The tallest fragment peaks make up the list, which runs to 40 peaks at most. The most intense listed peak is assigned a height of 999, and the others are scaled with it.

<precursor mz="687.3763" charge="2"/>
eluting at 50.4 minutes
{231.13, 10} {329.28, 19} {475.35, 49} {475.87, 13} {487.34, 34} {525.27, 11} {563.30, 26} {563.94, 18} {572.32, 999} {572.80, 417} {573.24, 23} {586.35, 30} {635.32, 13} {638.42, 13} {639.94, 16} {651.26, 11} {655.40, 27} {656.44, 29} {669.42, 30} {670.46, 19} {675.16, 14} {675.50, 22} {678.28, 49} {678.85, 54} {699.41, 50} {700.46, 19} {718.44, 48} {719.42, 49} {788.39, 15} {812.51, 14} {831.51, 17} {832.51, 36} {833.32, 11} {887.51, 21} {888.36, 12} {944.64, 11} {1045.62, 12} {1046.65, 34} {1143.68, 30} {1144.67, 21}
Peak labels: 487.34 y5+; 586.35 y6+ +V; 699.41 y7+ +I; 475.35 y9++ +HI; 1046.65 y10+ +P; 1143.68 y11+ +P; 572.32 y11++; 231.13 b2+ +TE; 675.50 b6+; 887.51 b8+ +IV; 1045.62 b10+ +GT; 700.46 y7+ isotope; 888.36 b8+ isotope; 1144.67 y11+ isotope
Top hit: TEPPHIIVGTPGR
Match probability: 99%
Chemical formula: C61H100N18O18
Monoisotopic mass: 1372.7463 Da
Bonds covered: 7 of 12
Protein: RNA helicase (AB1Y20_005435, A0AB34J456)
Protein positions: 158-170
Precursor neutral mass: 1372.738 Da

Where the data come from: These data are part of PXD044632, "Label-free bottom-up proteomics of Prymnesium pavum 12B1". The sample was sourced from Prymnesium parvum. Experimental condition: strain: 12B1; material: lyophilized cell pellet; extract: tryptic peptides (urea/SDS lysate). Digestion protease: trypsin. Acquisition details: instrument Orbitrap Fusion, fragmentation CID. Low-resolution MS/MS; allow 0.5 m/z on fragment masses.